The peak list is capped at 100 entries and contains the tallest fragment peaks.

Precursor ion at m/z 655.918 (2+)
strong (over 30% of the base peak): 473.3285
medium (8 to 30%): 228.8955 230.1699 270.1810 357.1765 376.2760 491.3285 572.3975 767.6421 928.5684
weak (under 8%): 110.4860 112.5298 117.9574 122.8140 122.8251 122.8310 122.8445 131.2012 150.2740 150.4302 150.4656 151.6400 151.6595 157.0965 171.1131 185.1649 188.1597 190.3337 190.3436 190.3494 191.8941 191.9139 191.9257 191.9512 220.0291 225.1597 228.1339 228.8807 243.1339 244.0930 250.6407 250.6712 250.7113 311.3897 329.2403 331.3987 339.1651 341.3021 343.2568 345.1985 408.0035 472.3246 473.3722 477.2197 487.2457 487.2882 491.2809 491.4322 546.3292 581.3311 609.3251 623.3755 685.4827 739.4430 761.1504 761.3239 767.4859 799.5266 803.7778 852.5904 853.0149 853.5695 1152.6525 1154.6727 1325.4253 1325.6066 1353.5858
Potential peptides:
#1 IGVIENLVPK[TMT6plex] | firm, 99%
Mods: a TMT 6/10/11-plex tag on K10
Calculated monoisotopic mass: 1309.8172 Da
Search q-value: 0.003
Protein match: Phosphoglycerate kinase (pgk, A0A0E3D3P6)
Location: 208-217
Taxon: Lacticaseibacillus rhamnosus
Peak identities:
| m/z | ion |
|---|---|
| 376.2760 | y1 |
| 473.3285 | y2 |
| 572.3975 | y3 |
| 685.4827 | y4 |
| 799.5266 | y5 |
| 928.5684 | y6 |
| 171.1131 | b2 |
| 270.1810 | b3 |
| 739.4430 | b7 |
| 609.3251 | b6-NH3 |
| 157.0965 | int GV |
| 228.1339 | int NL |
| 243.1339 | int IE |
| 244.0930 | int EN |
| 339.1651 | int IEN-H2O |
| 357.1765 | int IEN |
| 230.1699 | intact tag |

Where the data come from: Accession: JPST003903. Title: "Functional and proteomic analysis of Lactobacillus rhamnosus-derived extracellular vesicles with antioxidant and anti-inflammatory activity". The sample was taken from Lacticaseibacillus rhamnosus. Recorded for this sample: strain: BS-Pro-8 (KCTC 15876BP); material: bacterial vesicles (extracellular vesicles and cell-derived vesicles, pooled); method: TMT 6-plex, nano-LC C18, Orbitrap Exploris 480; tmt channels: extracellular vesicles and cell-derived vesicles. Digest: trypsin. Fragment ions were generated by HCD.